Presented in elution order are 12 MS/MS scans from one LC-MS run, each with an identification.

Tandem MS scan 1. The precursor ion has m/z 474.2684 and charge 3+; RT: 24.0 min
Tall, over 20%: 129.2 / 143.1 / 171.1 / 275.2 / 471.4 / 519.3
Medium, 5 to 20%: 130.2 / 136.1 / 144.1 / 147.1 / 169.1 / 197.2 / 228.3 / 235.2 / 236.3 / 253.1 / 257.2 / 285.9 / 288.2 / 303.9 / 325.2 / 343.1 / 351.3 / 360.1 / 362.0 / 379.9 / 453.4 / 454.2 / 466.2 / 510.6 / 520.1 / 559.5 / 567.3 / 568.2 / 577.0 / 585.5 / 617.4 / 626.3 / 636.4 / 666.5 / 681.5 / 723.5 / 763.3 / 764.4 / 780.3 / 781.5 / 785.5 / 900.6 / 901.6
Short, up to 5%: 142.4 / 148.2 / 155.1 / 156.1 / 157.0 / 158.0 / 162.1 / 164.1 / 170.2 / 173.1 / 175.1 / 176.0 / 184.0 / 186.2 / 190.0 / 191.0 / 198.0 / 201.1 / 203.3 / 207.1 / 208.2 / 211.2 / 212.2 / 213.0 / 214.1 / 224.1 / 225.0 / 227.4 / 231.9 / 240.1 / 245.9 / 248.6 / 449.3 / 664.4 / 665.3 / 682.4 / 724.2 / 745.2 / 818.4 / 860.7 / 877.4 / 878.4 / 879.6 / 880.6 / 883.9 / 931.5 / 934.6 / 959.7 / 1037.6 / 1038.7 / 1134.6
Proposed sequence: AVVNHDSLNPVKK (confidence 99%)
Mods: none | Calculated monoisotopic mass: 1419.7834 Da | Matched intensity: 47% | Neutral mass: 1419.783 Da | Order taken from the database: A1-V2, V3-N4, P10-V11
Matched peaks: 147.1 y1 | 275.2 y2 | 471.4 y4 | 585.5 y5 | 785.5 y7 | 900.6 y8 | 1037.6 y9 | 519.3 y9(2+) | 626.3 y11(2+) | 171.1 b2 | 636.4 b6 | 362.0 b7(2+) | 129.2 y1-H2O | 818.4 b8-H2O | 143.1 a2 | 567.3 y5-H2O or y10-H2O(2+) | 901.6 y8 iso1 | 1038.7 y9 iso1

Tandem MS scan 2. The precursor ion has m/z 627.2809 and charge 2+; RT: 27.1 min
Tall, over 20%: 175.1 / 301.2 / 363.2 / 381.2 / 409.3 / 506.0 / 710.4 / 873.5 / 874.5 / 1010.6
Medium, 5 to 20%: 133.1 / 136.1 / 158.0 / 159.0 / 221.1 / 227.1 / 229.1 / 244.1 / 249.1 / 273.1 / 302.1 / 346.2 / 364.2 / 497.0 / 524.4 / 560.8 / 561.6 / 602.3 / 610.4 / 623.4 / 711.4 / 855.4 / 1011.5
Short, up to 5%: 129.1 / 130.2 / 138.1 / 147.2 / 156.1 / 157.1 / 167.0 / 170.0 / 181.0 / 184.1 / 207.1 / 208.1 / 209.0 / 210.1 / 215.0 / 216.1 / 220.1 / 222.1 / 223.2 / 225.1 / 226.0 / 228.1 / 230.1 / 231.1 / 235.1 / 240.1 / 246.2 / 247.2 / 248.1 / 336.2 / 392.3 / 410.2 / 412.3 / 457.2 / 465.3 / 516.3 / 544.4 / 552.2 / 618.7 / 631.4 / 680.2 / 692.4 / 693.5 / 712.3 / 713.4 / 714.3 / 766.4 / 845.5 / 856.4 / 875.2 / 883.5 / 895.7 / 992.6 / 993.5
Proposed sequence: DQHYSVDYAR (confidence 99%)
Mods: none | Calculated monoisotopic mass: 1252.5473 Da | Matched intensity: 67% | Neutral mass: 1252.547 Da | Order taken from the database: D1-Q2
Matched peaks: 175.1 y1 | 246.2 y2 | 409.3 y3 | 524.4 y4 | 623.4 y5 | 710.4 y6 | 873.5 y7 | 1010.6 y8 | 506.0 y8(2+) | 244.1 b2 | 381.2 b3 | 544.4 b4 | 631.4 b5 | 845.5 b7 | 229.1 y2-NH3 | 392.3 y3-NH3 | 692.4 y6-H2O | 993.5 y8-NH3 | 227.1 b2-NH3 | 363.2 b3-H2O | 516.3 a4 | 136.1 Imm-Y | 410.2 y3 iso1 | 693.5 y6-H2O iso1 | 711.4 y6 iso1 | 874.5 y7 iso1 | 1011.5 y8 iso1

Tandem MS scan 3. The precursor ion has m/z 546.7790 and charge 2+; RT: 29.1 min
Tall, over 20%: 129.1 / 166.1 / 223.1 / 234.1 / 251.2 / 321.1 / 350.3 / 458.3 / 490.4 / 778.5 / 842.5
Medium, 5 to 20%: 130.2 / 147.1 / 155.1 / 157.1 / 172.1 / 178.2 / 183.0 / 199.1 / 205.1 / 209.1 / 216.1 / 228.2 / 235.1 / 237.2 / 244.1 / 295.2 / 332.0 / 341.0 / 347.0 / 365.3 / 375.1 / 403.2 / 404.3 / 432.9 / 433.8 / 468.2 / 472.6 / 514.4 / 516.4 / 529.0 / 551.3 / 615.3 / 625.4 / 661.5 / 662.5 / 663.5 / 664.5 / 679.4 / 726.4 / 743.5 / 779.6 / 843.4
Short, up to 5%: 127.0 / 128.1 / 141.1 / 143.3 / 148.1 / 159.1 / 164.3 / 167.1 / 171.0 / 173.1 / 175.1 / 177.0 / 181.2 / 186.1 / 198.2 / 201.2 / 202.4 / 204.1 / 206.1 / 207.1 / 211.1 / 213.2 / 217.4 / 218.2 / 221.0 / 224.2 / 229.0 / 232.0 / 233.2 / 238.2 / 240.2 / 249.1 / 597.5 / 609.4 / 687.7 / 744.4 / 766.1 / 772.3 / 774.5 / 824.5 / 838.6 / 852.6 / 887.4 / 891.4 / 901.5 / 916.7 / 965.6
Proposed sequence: LHVQFM(+15.99)SSK (confidence 99%)
Mods: oxidation on M6 | Calculated monoisotopic mass: 1091.5434 Da | Matched intensity: 40% | Neutral mass: 1091.543 Da | Order taken from the database: none
Matched peaks: 147.1 y1 | 234.1 y2 | 321.1 y3 | 468.2 y4 | 615.3 y5 | 743.5 y6 | 842.5 y7 | 490.4 y8(2+) | 251.2 b2 | 350.3 b3 | 625.4 b5 | 772.3 b6 | 129.1 y1-H2O | 216.1 y2-H2O | 726.4 y6-NH3 | 824.5 y7-H2O | 233.2 b2-H2O | 223.1 a2 | 843.4 y7 iso1

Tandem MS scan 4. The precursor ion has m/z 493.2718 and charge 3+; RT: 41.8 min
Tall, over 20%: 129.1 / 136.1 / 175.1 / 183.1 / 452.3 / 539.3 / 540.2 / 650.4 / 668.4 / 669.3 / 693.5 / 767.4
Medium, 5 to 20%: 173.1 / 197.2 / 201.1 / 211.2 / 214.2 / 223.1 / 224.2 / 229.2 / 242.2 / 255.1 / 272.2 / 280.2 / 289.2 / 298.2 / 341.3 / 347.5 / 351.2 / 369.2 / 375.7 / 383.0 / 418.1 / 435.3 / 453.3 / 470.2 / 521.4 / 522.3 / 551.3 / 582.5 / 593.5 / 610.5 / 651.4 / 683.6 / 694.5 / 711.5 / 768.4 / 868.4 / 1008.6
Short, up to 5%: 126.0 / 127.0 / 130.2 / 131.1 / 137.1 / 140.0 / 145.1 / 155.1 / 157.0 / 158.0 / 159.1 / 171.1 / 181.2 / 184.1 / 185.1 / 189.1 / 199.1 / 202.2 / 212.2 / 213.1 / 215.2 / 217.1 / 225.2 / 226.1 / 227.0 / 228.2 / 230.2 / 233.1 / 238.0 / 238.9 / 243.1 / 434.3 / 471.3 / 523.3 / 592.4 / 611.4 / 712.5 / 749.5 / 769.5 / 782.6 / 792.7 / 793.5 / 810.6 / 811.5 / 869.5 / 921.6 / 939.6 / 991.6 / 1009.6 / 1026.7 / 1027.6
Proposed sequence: KLPLSATVESYNR (confidence 99%)
Mods: none | Calculated monoisotopic mass: 1476.7936 Da | Matched intensity: 58% | Neutral mass: 1476.794 Da | Order taken from the database: K1-L2, P3-A6
Matched peaks: 175.1 y1 | 289.2 y2 | 452.3 y3 | 539.3 y4 | 668.4 y5 | 767.4 y6 | 868.4 y7 | 242.2 b2 | 610.5 b6 | 711.5 b7 | 810.6 b8 | 939.6 b9 | 1026.7 b10 | 272.2 y2-NH3 | 650.4 y5-H2O | 592.4 b6-H2O | 347.5 b7-H2O(2+) | 793.5 b8-NH3 | 214.2 a2 | 470.2 y8(2+) or b9(2+) | 522.3 b5-NH3 or y4-NH3 | 136.1 Imm-Y | 453.3 y3 iso1 | 540.2 y4 iso1 | 611.4 b6 iso1 | 651.4 y5-H2O iso1 | 669.3 y5 iso1 | 712.5 b7 iso1 | 768.4 y6 iso1 | 811.5 b8 iso1 | 869.5 y7 iso1

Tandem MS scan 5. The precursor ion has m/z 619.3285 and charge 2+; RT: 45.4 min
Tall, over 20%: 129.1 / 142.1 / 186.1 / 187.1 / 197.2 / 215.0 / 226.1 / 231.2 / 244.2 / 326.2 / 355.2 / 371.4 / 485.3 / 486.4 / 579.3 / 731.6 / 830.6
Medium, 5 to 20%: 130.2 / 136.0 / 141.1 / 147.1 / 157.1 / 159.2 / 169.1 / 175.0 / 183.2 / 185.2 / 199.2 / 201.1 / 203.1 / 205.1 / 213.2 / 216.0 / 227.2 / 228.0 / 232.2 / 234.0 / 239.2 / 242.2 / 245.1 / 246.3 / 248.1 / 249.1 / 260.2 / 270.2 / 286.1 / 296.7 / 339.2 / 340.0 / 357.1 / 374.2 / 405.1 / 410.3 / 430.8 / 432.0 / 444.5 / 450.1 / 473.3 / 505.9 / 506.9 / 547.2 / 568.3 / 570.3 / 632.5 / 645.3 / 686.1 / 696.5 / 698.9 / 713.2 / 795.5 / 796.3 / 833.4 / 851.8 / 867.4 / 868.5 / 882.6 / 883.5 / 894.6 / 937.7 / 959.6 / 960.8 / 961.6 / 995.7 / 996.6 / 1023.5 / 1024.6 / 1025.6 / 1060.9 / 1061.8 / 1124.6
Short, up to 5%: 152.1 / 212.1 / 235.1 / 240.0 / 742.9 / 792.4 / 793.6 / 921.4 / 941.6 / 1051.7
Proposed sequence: ITEVYM(+15.99)PQLK (confidence 99%)
Mods: oxidation on M6 | Calculated monoisotopic mass: 1236.6424 Da | Matched intensity: 33% | Neutral mass: 1236.642 Da | Order taken from the database: P7-Q8
Matched peaks: 147.1 y1 | 260.2 y2 | 485.3 y4 | 632.5 y5 | 795.5 y6 | 894.6 y7 | 1023.5 y8 | 1124.6 y9 | 215.0 b2 | 129.1 y1-H2O | 242.2 y2-H2O | 197.2 b2-H2O | 326.2 b3-H2O | 187.1 a2 | 136.0 Imm-Y | 486.4 y4 iso1 | 1024.6 y8 iso1

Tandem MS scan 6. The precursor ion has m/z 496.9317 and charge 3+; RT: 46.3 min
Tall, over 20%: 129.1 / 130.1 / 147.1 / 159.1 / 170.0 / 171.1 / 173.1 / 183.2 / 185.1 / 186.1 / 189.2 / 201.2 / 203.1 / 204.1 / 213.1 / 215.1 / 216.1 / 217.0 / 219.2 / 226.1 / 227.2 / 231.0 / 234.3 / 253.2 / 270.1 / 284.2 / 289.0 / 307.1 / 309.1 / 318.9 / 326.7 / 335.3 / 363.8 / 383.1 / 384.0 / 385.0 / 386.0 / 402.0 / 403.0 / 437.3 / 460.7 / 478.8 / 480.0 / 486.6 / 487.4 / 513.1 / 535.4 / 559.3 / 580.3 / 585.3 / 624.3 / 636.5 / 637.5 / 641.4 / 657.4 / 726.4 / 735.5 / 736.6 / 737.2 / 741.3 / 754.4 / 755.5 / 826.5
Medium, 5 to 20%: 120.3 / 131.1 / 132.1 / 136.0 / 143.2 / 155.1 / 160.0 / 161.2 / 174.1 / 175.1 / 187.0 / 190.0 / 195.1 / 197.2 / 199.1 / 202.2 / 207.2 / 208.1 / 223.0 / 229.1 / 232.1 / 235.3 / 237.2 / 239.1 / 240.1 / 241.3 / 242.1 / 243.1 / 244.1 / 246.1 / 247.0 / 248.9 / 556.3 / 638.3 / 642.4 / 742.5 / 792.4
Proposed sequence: GAGHNFGIVTSITSK (confidence 99%)
Mods: none | Calculated monoisotopic mass: 1487.7732 Da | Matched intensity: 25% | Neutral mass: 1487.773 Da | Order taken from the database: G1-N5, F6-G7, S11-I12
Matched peaks: 147.1 y1 | 234.3 y2 | 335.3 y3 | 535.4 y5 | 636.5 y6 | 735.5 y7 | 437.3 b5 | 219.2 b5(2+) | 641.4 b7 | 754.4 b8 | 129.1 b2 or y1-H2O | 120.3 Imm-F | 637.5 y6 iso1 | 642.4 b7 iso1 | 755.5 b8 iso1

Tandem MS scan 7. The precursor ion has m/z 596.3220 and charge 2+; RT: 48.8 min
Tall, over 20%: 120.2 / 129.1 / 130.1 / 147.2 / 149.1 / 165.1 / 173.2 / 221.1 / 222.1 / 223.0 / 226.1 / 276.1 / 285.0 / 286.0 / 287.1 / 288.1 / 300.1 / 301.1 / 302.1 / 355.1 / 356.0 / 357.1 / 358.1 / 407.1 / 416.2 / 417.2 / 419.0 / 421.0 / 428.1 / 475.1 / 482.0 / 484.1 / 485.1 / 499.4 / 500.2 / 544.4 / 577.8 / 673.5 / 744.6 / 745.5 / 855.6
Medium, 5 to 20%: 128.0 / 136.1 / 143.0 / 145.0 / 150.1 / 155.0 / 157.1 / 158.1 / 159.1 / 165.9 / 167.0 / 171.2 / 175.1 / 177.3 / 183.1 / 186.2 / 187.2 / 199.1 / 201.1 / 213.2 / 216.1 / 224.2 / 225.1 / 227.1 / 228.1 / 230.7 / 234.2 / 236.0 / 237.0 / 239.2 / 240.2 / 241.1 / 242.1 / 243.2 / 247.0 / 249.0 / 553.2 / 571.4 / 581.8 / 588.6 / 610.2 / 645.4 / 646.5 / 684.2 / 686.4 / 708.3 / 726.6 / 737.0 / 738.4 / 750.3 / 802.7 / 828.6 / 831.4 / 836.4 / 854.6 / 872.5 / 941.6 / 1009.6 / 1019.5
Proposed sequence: ATFQAEINAVK (confidence 99%)
Mods: none | Calculated monoisotopic mass: 1190.6295 Da | Matched intensity: 15% | Neutral mass: 1190.629 Da | Order taken from the database: A1-T2, I7-V10
Matched peaks: 147.2 y1 | 544.4 y5 | 673.5 y6 | 744.6 y7 | 872.5 y8 | 1019.5 y9 | 173.2 b2 | 129.1 y1-H2O | 155.0 b2-H2O | 120.2 Imm-F | 745.5 y7 iso1

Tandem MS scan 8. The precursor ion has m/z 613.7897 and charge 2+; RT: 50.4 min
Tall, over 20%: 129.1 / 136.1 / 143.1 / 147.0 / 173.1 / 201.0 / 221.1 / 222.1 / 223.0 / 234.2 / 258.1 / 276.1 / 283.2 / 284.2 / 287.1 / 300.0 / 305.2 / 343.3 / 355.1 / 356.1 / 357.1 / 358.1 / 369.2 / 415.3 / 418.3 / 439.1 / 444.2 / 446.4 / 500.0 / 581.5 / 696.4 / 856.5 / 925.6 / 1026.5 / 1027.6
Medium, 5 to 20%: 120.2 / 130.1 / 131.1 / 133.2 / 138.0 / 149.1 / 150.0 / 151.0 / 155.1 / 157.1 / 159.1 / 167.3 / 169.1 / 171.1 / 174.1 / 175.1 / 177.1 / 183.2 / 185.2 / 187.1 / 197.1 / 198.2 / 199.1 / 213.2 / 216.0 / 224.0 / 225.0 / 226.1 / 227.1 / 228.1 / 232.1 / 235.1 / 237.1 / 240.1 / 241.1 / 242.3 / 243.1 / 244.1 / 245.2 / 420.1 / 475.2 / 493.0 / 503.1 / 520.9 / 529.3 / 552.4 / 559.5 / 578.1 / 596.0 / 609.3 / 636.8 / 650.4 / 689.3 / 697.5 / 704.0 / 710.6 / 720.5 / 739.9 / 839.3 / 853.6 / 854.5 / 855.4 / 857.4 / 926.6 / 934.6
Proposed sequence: AEGLC(+57.02)DYIASK (confidence 99%)
Mods: carbamidomethylation on C5 | Calculated monoisotopic mass: 1225.5649 Da | Matched intensity: 39% | Neutral mass: 1225.565 Da | Order taken from the database: A1-E2
Matched peaks: 147.0 y1 | 234.2 y2 | 305.2 y3 | 418.3 y4 | 581.5 y5 | 696.4 y6 | 856.5 y7 | 1026.5 y9 | 201.0 b2 | 258.1 b3 | 129.1 y1-H2O | 839.3 y7-NH3 | 183.2 b2-H2O | 240.1 b3-H2O | 173.1 a2 | 343.3 a4 | 136.1 Imm-Y | 697.5 y6 iso1 | 857.4 y7 iso1 | 1027.6 y9 iso1

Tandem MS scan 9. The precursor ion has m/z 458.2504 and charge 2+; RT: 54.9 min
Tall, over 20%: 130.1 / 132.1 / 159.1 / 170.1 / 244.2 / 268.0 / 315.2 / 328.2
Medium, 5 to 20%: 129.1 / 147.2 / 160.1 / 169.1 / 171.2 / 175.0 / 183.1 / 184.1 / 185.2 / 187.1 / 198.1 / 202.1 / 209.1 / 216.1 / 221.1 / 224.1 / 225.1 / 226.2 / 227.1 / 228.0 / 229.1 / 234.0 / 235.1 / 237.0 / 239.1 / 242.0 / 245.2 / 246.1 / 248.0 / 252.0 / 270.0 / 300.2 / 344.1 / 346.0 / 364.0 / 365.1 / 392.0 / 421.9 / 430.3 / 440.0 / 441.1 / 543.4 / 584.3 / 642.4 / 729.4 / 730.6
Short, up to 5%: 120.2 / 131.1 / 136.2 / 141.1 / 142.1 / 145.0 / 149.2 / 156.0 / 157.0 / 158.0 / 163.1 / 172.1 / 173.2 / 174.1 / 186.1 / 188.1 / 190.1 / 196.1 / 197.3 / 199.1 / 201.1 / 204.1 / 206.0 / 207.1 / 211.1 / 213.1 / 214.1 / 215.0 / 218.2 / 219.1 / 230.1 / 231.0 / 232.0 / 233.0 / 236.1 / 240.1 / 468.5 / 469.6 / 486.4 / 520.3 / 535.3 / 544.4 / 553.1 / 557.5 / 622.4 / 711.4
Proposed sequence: WSVLDAPK (confidence 99%)
Mods: none | Calculated monoisotopic mass: 914.4862 Da | Matched intensity: 24% | Neutral mass: 914.486 Da | Order taken from the database: none
Matched peaks: 147.2 y1 | 244.2 y2 | 315.2 y3 | 430.3 y4 | 543.4 y5 | 642.4 y6 | 729.4 y7 | 486.4 b4 | 130.1 y1-NH3 | 226.2 y2-H2O | 711.4 y7-H2O | 544.4 y5 iso1 | 730.6 y7 iso1

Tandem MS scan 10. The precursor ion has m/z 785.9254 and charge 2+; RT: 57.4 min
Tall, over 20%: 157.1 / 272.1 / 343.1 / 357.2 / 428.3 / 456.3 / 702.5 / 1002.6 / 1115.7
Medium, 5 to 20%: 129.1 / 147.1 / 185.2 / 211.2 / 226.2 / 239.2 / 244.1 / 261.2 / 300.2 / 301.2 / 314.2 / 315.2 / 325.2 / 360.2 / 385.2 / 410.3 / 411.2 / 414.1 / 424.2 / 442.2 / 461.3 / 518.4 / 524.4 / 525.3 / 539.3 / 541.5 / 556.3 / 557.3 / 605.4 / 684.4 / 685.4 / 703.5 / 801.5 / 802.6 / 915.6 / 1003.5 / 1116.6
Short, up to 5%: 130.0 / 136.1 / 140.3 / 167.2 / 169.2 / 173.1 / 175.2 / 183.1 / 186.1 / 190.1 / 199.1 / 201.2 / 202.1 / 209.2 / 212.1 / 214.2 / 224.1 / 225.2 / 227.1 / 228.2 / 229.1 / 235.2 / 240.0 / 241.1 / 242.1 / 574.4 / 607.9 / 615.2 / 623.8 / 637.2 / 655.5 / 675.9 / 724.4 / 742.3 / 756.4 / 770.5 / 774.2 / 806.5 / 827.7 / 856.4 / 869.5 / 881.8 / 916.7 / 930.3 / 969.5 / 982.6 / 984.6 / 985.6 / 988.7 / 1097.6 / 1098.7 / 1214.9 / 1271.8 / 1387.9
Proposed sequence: ALDGVISNVPSGTVNK (confidence 99%)
Mods: none | Calculated monoisotopic mass: 1569.8362 Da | Matched intensity: 66% | Neutral mass: 1569.836 Da | Order taken from the database: A1-L2
Matched peaks: 147.1 y1 | 261.2 y2 | 360.2 y3 | 461.3 y4 | 518.4 y5 | 605.4 y6 | 702.5 y7 | 801.5 y8 | 915.6 y9 | 1002.6 y10 | 1115.7 y11 | 607.9 y12(2+) | 1271.8 y13 | 185.2 b2 | 300.2 b3 | 357.2 b4 | 456.3 b5 | 770.5 b8 | 869.5 b9 | 129.1 y1-H2O | 244.1 y2-NH3 | 684.4 y7-H2O | 685.4 y7-NH3 | 984.6 y10-H2O | 985.6 y10-NH3 | 1097.6 y11-H2O | 1098.7 y11-NH3 | 167.2 b2-H2O | 157.1 a2 | 272.1 a3 | 428.3 a5 | 541.5 a6 | 703.5 y7 iso1 | 802.6 y8 iso1 | 916.7 y9 iso1 | 1003.5 y10 iso1 | 1116.6 y11 iso1

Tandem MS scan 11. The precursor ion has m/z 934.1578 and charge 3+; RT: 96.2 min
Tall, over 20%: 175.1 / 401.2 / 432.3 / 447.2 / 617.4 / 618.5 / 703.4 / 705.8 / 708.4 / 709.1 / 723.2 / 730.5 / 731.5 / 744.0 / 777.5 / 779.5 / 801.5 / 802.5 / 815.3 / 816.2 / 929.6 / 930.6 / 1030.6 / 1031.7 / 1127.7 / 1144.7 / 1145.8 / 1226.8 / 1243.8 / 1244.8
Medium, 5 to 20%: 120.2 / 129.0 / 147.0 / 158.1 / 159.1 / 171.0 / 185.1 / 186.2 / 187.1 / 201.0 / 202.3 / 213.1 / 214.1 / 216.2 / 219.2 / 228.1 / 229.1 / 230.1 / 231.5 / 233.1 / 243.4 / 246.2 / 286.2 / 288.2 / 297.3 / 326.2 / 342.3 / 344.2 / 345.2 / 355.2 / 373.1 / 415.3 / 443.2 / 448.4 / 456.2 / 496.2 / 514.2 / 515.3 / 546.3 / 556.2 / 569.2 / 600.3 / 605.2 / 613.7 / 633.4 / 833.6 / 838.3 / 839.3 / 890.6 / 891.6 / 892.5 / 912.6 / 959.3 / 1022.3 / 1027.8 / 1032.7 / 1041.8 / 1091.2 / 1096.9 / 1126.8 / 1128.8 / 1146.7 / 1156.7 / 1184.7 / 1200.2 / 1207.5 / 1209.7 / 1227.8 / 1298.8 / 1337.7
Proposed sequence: IGDDINNLNKEAFLVNTQAIANSVAR (confidence 99%)
Mods: none | Calculated monoisotopic mass: 2799.4515 Da | Matched intensity: 47% | Neutral mass: 2799.452 Da | Order taken from the database: I1-D3, I5-F13
Matched peaks: 175.1 y1 | 246.2 y2 | 345.2 y3 | 432.3 y4 | 546.3 y5 | 617.4 y6 | 730.5 y7 | 801.5 y8 | 929.6 y9 | 1030.6 y10 | 1144.7 y11 | 1243.8 y12 | 286.2 b3 | 401.2 b4 | 723.2 b13(2+) | 779.5 b14(2+) | 415.3 y4-NH3 | 912.6 y9-NH3 | 1209.7 b11-NH3 | 1226.8 b11 or y12-NH3 | 120.2 Imm-F | 618.5 y6 iso1 | 731.5 y7 iso1 | 802.5 y8 iso1 | 930.6 y9 iso1 | 1145.8 y11 iso1 | 1244.8 y12 iso1

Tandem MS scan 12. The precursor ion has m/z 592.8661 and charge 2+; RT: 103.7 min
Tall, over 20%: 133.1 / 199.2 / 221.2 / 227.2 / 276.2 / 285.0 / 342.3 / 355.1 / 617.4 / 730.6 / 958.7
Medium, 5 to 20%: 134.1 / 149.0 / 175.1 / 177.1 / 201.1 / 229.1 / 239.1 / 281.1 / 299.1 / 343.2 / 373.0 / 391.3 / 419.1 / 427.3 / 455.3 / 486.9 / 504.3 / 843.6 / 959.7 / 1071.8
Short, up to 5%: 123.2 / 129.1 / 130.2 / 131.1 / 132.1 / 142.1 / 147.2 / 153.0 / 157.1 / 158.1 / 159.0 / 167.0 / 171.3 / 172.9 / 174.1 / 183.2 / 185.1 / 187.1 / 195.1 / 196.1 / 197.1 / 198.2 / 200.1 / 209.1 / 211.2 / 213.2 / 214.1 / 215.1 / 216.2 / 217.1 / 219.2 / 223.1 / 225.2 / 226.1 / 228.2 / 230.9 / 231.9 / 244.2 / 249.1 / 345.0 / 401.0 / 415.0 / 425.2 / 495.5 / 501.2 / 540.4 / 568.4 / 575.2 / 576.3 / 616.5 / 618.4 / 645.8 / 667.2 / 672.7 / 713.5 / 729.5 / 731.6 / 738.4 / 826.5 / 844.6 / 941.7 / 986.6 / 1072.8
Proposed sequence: LLDLIILDTR (confidence 99%)
Mods: none | Calculated monoisotopic mass: 1183.7176 Da | Matched intensity: 50% | Neutral mass: 1183.718 Da | Order taken from the database: none
Matched peaks: 175.1 y1 | 276.2 y2 | 391.3 y3 | 504.3 y4 | 617.4 y5 | 730.6 y6 | 843.6 y7 | 958.7 y8 | 1071.8 y9 | 227.2 b2 | 342.3 b3 | 455.3 b4 | 568.4 b5 | 158.1 y1-NH3 | 941.7 y8-NH3 | 199.2 a2 | 427.3 a4 | 540.4 a5 | 618.4 y5 iso1 | 731.6 y6 iso1 | 844.6 y7 iso1 | 959.7 y8 iso1 | 1072.8 y9 iso1

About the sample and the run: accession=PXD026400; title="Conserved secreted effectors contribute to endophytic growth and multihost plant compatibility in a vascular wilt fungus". Sample species: Fusarium oxysporum f. sp. lycopersici 4287. Sample conditions: strain: 4287; extract: secreted proteins, 3 kDa cutoff concentrate, in-gel trypsin digest. Digestion was done with trypsin. Instrument of acquisition: LTQ Orbitrap Elite. Fragments were measured at unit resolution, so match them within 0.5 m/z.